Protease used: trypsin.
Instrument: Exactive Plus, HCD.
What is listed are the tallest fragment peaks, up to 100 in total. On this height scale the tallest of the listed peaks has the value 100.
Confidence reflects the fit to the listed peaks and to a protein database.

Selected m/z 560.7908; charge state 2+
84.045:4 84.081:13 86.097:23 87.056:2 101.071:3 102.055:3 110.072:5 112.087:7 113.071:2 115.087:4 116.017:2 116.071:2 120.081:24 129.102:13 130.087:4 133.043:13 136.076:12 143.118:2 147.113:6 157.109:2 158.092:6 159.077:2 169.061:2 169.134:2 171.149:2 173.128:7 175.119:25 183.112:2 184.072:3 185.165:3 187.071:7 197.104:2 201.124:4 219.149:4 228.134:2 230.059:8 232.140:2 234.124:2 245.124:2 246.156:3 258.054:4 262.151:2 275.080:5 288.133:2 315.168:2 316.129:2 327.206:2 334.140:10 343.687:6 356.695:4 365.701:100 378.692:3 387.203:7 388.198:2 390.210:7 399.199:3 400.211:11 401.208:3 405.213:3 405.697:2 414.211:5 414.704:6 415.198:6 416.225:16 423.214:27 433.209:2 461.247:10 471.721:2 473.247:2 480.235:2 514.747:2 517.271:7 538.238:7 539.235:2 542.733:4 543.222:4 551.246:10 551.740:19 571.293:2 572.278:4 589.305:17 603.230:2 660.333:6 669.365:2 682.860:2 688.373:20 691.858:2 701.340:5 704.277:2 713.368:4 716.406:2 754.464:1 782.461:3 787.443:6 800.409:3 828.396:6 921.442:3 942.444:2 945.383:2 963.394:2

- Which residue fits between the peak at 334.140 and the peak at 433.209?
  Between the peaks lies a gap of 99.069, matching valine (V), for which the residue mass is 99.068.

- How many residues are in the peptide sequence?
  Length: 11 residues.

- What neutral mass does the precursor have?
  1119.567 Da. Working: subtract the proton mass 1.00728 from the m/z, then multiply by 2.

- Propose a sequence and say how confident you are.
  EGFVVQAGTGR
Confidence: near certain
Close rivals: nothing close

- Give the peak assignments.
  84.045 = imm(E-H2O), 101.071 = imm(Q), 102.055 = a1, 112.087 = imm(R-NH3), 120.081 = imm(F), 157.109 = y1-H2O, 158.092 = y1-NH3, 159.077 = a2, 169.061 = b2-H2O, 175.119 = y1, 187.071 = b2, 232.140 = y2, 316.129 = b3-H2O, 334.140 = b3, 390.210 = y4, 405.213 = a4, 415.198 = b4-H2O, 433.209 = b4, 461.247 = y5, 571.293 = y6-H2O, 572.278 = y6-NH3, 589.305 = y6, 660.333 = b6, 688.373 = y7, 713.368 = b7-H2O, 787.443 = y8

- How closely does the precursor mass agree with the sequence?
  Theory gives m/z 560.7909; the error is then -0.2 ppm.

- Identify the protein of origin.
  Methionyl-tRNA formyltransferase (fmt, Q2RK24), residues 267 to 277; number of other genes with the same peptide: 1.

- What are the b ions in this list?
  b2, b3, b4 and b6.

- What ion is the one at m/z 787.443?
  The ion y8 gives the peak at m/z 787.443; it corresponds to the last 8 residues (VVQAGTGR), charge 1+.